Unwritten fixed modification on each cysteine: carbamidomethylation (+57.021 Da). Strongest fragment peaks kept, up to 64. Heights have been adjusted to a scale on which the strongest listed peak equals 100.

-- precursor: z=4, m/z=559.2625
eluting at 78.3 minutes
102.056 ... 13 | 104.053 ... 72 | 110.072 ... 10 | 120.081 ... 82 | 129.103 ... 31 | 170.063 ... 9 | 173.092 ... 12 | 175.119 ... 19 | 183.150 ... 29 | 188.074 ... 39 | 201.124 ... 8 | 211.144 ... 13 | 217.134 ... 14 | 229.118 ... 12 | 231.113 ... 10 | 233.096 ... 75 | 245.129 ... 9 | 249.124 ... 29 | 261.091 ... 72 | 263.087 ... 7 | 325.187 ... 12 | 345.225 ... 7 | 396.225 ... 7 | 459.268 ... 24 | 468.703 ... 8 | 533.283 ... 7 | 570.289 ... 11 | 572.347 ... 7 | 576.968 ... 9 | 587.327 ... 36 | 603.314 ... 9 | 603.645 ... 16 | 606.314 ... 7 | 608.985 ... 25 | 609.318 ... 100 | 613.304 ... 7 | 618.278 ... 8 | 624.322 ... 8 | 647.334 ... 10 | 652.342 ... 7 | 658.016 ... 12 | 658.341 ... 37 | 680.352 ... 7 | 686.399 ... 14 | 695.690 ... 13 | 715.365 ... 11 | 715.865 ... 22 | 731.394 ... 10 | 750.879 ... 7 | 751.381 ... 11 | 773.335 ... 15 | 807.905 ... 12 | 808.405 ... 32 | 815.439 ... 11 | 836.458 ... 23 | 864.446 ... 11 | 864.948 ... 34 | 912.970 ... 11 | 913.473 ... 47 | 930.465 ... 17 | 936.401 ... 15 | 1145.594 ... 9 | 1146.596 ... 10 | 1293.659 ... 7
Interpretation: QKGYFFVEGELYCETHAR (90%)
PTMs: only the fixed ones
Molecular formula: C101H144N26O30S
Error: -2.4 ppm
Share of listed intensity explained: 14%
Backbone bonds with an ion: 6 of 17
Protein: PDZ and LIM domain protein 3 (Pdlim3, O70209)
Residues: 281-298
Species: Mus musculus
Residues the ladder does not order: Q1-F5, F6-E8, G9-L11, E14-A17
Peak labels: y1 +R 175.119 | y5 613.304 | y6 +C 773.335 | y7 +Y 936.401 | y7²⁺ 468.703 | y10²⁺ +GEL 618.278 | b5 624.322 | immonium E 102.056 | immonium H 110.072 | immonium F 120.081
Apparently also in the isolation window: MEFPLNAHFSKDEVQNAVR/4 at m/z 558.78, with b2 261.091 | y3 345.225 | y4 459.268 | y5 587.327 | y6 686.399 | y7 815.439 | y8 930.465 | y10 1145.594

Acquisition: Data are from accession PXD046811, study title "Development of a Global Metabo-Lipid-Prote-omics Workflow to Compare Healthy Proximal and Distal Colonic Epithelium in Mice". The sample is from Mus musculus. Conditions of this sample: genotype: wild type; health: healthy. Peptides were generated by digestion with trypsin. Note that the data were acquired on Q Exactive HF-X with HCD fragmentation.